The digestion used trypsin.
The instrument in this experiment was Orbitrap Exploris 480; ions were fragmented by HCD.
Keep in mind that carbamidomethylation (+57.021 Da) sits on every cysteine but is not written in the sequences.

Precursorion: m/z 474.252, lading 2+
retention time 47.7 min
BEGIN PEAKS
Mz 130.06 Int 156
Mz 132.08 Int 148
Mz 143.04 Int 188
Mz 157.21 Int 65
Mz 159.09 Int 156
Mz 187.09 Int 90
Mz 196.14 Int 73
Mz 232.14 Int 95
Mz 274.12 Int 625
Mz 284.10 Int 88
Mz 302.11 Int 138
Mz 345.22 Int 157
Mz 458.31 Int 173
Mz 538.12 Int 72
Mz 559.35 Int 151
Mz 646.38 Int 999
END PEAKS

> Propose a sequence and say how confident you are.
DWSTLLGR, 99%

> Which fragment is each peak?
159.09 is W immonium | 232.14 is y2 | 274.12 is a2 | 284.10 is b2-H2O | 302.11 is b2 | 345.22 is y3 | 458.31 is y4 | 559.35 is y5 | 646.38 is y6